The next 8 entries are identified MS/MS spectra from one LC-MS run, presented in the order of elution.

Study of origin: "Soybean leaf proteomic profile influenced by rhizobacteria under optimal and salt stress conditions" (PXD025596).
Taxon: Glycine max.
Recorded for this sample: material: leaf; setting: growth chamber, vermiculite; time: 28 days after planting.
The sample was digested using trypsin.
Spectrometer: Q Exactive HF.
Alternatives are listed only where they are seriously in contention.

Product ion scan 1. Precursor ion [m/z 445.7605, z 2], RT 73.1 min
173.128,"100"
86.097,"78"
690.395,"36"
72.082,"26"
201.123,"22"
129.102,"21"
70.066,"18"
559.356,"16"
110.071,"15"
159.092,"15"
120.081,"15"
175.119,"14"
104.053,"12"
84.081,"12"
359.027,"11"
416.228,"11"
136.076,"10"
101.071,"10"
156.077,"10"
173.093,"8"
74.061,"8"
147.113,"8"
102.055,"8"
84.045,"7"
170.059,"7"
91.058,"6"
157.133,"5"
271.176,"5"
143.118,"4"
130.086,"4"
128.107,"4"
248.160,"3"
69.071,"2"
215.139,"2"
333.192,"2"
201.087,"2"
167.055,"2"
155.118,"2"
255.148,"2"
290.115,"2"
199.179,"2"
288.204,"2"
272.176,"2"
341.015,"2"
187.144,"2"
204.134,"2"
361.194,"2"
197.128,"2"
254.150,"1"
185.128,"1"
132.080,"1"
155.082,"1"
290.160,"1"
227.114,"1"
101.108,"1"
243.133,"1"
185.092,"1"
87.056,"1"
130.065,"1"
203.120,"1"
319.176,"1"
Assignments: {"175.119": "y1+", "288.204": "y2+", "559.356": "y5+", "690.395": "y6+", "201.123": "b2+", "271.176": "y2-NH3+", "74.061": "a1+", "173.128": "a2+", "187.144": "int TI-CO", "197.128": "int TI-H2O", "215.139": "int TI", "290.115": "int MGT", "72.082": "Imm-V", "86.097": "Imm-L/I", "104.053": "Imm-M"}
Call: TVMGTIIR - probable, 90%
Error: +1.0 ppm
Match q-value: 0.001
Protein: Sulfite reductase [ferredoxin], chloroplastic (SIR, Q9AWB2)
Order taken from the database: T1-V2, G4-I6

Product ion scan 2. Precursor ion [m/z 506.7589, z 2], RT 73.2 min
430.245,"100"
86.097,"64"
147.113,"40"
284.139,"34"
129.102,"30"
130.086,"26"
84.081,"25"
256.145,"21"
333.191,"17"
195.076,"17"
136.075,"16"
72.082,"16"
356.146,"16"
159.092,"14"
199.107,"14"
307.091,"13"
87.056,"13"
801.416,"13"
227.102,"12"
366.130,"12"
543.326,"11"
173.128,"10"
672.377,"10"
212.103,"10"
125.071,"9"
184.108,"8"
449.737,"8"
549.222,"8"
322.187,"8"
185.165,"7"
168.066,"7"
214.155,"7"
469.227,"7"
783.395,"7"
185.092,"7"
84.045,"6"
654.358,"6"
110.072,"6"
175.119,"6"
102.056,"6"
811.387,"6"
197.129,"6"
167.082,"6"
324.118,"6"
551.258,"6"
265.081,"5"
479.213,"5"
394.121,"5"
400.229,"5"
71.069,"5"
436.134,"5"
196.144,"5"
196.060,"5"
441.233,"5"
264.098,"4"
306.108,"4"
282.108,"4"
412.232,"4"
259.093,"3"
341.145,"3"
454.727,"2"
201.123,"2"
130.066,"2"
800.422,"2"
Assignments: {"147.113": "y1+", "333.191": "y2+", "430.245": "y3+", "543.326": "y4+", "672.377": "y5+", "801.416": "y6+", "449.737": "y7++", "212.103": "b2+", "341.145": "b3+", "129.102": "y1-H2O+", "130.086": "y1-NH3+", "412.232": "y3-H2O+", "654.358": "y5-H2O+", "783.395": "y6-H2O+", "195.076": "b2-NH3+", "324.118": "b3-NH3+", "87.056": "a1+", "184.108": "a2+", "199.107": "int PE-CO", "227.102": "int PE", "256.145": "int PW-CO", "259.093": "int EE", "284.139": "int PW", "356.146": "int PEE", "469.227": "int PEEI", "84.045": "Imm-E-H2O", "84.081": "Imm-K-NH3", "86.097": "Imm-L/I", "102.056": "Imm-E", "159.092": "Imm-W"}
Call: NPEEIPWK - confident, 99%
Error: +0.7 ppm
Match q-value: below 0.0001
Protein: Glyceraldehyde-3-phosphate dehydrogenase (GAPDH, A0A0R0KA84)
Order taken from the database: none

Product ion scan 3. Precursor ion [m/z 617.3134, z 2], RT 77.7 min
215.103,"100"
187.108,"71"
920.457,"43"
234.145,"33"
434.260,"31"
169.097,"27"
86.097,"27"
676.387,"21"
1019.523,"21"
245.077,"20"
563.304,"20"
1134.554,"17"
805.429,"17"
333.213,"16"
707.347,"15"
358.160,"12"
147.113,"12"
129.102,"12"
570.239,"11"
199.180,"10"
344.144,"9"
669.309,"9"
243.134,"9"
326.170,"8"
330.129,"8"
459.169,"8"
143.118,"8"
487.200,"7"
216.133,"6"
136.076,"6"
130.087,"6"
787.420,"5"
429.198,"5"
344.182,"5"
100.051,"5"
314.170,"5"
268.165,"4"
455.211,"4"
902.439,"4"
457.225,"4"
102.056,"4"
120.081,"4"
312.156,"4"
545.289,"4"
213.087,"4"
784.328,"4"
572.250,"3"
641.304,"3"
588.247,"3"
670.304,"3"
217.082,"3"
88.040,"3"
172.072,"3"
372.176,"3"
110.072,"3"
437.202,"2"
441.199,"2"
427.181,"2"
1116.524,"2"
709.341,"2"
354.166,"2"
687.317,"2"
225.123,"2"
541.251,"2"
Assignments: {"147.113": "y1+", "234.145": "y2+", "333.213": "y3+", "434.260": "y4+", "563.304": "y5+", "676.387": "y6+", "805.429": "y7+", "920.457": "y8+", "1019.523": "y9+", "1134.554": "y10+", "215.103": "b2+", "314.170": "b3+", "429.198": "b4+", "129.102": "y1-H2O+", "130.087": "y1-NH3+", "216.133": "y2-H2O+", "545.289": "y5-H2O+", "787.420": "y7-H2O+", "902.439": "y8-H2O+", "187.108": "a2+", "217.082": "int DE-CO", "225.123": "int EL-H2O", "243.134": "int EL", "245.077": "int DE", "326.170": "int LET-H2O", "330.129": "int DVD", "344.144": "int VDE", "344.182": "int LET", "354.166": "int ELE-H2O", "358.160": "int DEL", "372.176": "int ELE", "459.169": "int DVDE", "487.200": "int DELE", "86.097": "Imm-L/I", "88.040": "Imm-D", "102.056": "Imm-E"}
Call: VDVDELETVSK - confident, 99%
Error: -1.1 ppm
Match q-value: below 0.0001
Protein: Thioredoxin domain-containing protein (LOC100499879, I1K7N6)
Order taken from the database: none

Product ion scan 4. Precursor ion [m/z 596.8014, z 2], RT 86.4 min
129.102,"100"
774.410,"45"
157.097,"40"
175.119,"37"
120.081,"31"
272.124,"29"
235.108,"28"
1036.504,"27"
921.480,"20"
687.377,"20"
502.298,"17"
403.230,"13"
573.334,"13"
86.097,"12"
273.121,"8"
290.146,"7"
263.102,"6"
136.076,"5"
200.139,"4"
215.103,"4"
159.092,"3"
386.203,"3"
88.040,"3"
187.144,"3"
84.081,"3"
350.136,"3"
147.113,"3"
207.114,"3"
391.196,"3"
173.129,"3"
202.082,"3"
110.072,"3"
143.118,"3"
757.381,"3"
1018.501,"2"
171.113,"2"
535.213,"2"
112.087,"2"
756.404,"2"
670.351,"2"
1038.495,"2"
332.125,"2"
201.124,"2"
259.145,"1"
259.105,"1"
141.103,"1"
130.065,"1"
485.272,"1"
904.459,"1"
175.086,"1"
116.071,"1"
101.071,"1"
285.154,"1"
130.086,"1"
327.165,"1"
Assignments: {"175.119": "y1+", "290.146": "y2+", "403.230": "y3+", "502.298": "y4+", "573.334": "y5+", "687.377": "y6+", "774.410": "y7+", "921.480": "y8+", "1036.504": "y9+", "157.097": "b2+", "272.124": "b3+", "273.121": "y2-NH3+", "386.203": "y3-NH3+", "485.272": "y4-NH3+", "670.351": "y6-NH3+", "756.404": "y7-H2O+", "757.381": "y7-NH3+", "904.459": "y8-NH3+", "129.102": "a2+", "143.118": "int AV-CO", "171.113": "int AV", "202.082": "int SN", "207.114": "int FS-CO", "215.103": "int VD", "235.108": "int FS", "263.102": "int DF", "285.154": "int NAV", "332.125": "int DFS-H2O", "350.136": "int DFS", "86.097": "Imm-L/I", "88.040": "Imm-D", "112.087": "Imm-R-NH3", "120.081": "Imm-F"}
Call: GVDFSNAVLDR - confident, 99%
Error: -0.1 ppm
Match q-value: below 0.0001
Order taken from the database: G1-V2

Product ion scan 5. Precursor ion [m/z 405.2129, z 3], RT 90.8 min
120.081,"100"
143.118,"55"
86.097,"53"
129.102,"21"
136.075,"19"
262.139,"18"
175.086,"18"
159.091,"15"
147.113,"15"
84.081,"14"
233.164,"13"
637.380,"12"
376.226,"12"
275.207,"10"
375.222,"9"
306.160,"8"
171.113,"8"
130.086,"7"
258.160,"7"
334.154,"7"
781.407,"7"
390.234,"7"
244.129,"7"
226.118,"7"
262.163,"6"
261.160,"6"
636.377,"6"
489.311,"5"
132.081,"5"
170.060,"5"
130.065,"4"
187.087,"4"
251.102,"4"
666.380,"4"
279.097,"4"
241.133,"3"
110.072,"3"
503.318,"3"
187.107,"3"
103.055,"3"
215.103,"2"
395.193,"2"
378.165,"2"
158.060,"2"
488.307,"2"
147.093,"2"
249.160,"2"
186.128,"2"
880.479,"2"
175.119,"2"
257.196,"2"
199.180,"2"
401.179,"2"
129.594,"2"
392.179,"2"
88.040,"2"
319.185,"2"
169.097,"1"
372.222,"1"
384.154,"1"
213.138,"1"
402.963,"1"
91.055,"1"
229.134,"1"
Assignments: {"147.113": "y1+", "275.207": "y2+", "390.234": "y3+", "503.318": "y4+", "666.380": "y5+", "781.407": "y6+", "880.479": "y7+", "334.154": "b2+", "129.102": "y1-H2O+", "130.086": "y1-NH3+", "257.196": "y2-H2O+", "129.594": "y2-NH3++", "372.222": "y3-H2O+", "187.107": "y3-NH3++", "306.160": "a2+", "215.103": "int VD", "244.129": "int DK", "251.102": "int DY-CO", "279.097": "int DY", "378.165": "int VDY", "392.179": "int DYI", "401.179": "int WVD", "84.081": "Imm-K-NH3", "86.097": "Imm-L/I", "88.040": "Imm-D", "120.081": "Imm-F", "136.075": "Imm-Y", "159.091": "Imm-W"}
Call: FWVDYIDKK - confident, 99%
Error: -0.9 ppm
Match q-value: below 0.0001
Order taken from the database: F1-W2

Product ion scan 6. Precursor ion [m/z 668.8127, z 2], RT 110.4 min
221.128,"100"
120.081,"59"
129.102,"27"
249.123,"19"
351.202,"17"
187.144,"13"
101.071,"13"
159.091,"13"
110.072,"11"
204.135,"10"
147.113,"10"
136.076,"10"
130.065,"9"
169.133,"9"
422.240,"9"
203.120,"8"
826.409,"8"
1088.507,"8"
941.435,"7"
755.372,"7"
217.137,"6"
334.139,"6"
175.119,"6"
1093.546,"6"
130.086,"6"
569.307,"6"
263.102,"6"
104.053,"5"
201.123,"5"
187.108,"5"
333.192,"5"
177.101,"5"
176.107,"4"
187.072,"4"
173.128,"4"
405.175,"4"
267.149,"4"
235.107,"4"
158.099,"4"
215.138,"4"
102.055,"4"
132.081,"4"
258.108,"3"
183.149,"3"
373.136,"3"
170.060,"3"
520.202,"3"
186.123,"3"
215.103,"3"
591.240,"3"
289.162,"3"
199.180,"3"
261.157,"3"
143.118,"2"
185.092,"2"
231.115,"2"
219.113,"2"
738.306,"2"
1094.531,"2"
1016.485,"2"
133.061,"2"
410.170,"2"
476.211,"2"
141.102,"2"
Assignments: {"147.113": "y1+", "204.135": "y2+", "351.202": "y3+", "422.240": "y4+", "569.307": "y5+", "755.372": "y7+", "826.409": "y8+", "941.435": "y9+", "1088.507": "y10+", "249.123": "b2+", "129.102": "y1-H2O+", "130.086": "y1-NH3+", "186.123": "y2-H2O+", "187.108": "y2-NH3+", "333.192": "y3-H2O+", "231.115": "b2-H2O+", "221.128": "a2+", "187.072": "int DA", "219.113": "int FA", "235.107": "int FD-CO", "258.108": "int AGE", "263.102": "int FD", "334.139": "int FDA", "373.136": "int DAGE", "405.175": "int AGEF", "410.170": "int FFD", "102.055": "Imm-E", "120.081": "Imm-F"}
Call: TFFDAGEFAFGK - confident, 99%
Error: -2.0 ppm
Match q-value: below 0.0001
Protein: Amine oxidase (LOC100819571, I1J635)
Order taken from the database: T1-F2, G6-E7

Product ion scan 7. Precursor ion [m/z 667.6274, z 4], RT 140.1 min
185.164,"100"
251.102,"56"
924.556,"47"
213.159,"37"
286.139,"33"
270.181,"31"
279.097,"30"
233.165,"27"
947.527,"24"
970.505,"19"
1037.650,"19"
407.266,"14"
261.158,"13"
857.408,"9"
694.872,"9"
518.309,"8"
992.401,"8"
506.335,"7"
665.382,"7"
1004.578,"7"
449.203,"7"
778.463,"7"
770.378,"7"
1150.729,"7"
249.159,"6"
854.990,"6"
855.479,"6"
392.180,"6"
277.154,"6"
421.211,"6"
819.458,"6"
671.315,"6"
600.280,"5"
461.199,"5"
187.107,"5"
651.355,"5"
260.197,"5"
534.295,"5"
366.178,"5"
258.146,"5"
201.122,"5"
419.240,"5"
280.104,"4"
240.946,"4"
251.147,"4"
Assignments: {"260.197": "y2+", "407.266": "y3+", "506.335": "y4+", "924.556": "y8+", "1037.650": "y9+", "1150.729": "y10+", "947.527": "y17++", "213.159": "b2+", "270.181": "b3+", "185.164": "a2+", "187.107": "int SV", "201.122": "int LS", "233.165": "int FL-CO", "249.159": "int YL-CO", "251.102": "int DY-CO", "251.147": "int HL", "258.146": "int SVA", "261.158": "int FL", "277.154": "int YL", "279.097": "int DY", "286.139": "int GID", "366.178": "int DHL", "392.180": "int IDY", "419.240": "int IPAH", "449.203": "int GIDY", "518.309": "int PAHLV"}
Call: LVGIDYLSVAAYDHLIPAHLVFLK - probable, 90%
Error: -1.2 ppm
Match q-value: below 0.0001
Protein: Cyclase family protein (LOC100816766, C6TFP5)
Order taken from the database: L1-V2, I4-L7, S8-H14, P17-L20, L23-K24

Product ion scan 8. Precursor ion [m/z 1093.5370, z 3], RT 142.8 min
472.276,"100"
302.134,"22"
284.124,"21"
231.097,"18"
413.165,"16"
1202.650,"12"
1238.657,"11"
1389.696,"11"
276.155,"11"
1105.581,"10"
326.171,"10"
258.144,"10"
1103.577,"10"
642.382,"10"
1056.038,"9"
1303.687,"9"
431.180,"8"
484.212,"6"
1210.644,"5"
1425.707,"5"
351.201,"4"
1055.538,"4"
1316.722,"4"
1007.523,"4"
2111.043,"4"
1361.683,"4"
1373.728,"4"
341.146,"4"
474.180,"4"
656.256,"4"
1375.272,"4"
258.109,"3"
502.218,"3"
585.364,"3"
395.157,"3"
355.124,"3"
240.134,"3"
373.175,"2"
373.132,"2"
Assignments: {"276.155": "y2+", "472.276": "y4+", "585.364": "y5+", "642.382": "y6+", "1103.577": "y10+", "1202.650": "y11+", "1055.538": "y19++", "1238.657": "y23++", "302.134": "b3+", "431.180": "b4+", "502.218": "b5+", "258.144": "y2-H2O+", "284.124": "b3-H2O+", "413.165": "b4-H2O+", "484.212": "b5-H2O+", "656.256": "b7-H2O+", "231.097": "int ET", "258.109": "int EAG", "326.171": "int PVE", "373.132": "int EAGD", "1056.038": "y19++ M+1"}
Call: AETEAGDEGPIVTEADIQHIVSSWTGIPVEK - probable, 90%
Error: -3.0 ppm
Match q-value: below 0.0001
Protein: Clp R domain-containing protein (LOC100804035, I1KBY3)
Order taken from the database: A1-T3, G6-E8, G9-V12, T13-I20, S22-T25, P28-V29, E30-K31